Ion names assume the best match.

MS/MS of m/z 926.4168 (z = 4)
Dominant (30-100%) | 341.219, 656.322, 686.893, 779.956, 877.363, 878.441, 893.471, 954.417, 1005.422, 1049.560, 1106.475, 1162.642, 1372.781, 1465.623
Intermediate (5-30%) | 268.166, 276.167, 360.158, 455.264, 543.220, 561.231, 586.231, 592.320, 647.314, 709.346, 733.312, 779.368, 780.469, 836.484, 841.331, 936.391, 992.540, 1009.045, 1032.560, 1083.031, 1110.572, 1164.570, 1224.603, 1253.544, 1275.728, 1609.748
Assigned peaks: 276.17 (y2); 647.31 (y5); 877.36 (y7); 1005.42 (y8); 1106.48 (y9); 1253.54 (y10); 1465.62 (y12); 733.31 (y12^2+); 841.33 (b9); 954.42 (b10); 1164.57 (b12); 1609.75 (b17); 268.17 (int. PLG); 360.16 (int. PDF)
Peptide: APGEQDGDALPLGSSVDILATDDPDFTQDDQQDTR (0.90)
Precursor mass error: -1.9 ppm
Intensity explained: 33%
Backbone bonds with an ion: 11 of 34
Source protein: DNA replication licensing factor MCM3 (Mcm3, P25206)
Measured neutral mass: 3701.638 Da
Stretches of unproven order: A1-A9, P11-L12, G13-D17, I18-D23, P24-D25, Q31-D33, T34-R35

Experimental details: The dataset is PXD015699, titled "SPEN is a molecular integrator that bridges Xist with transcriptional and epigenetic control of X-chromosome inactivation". Organism: Mus musculus. Recorded for this sample: material: nuclear extract; extract: GFP-trap immunoprecipitate. Enzyme: trypsin. Fragmentation was carried out by HCD, with Q Exactive HF-X as the instrument.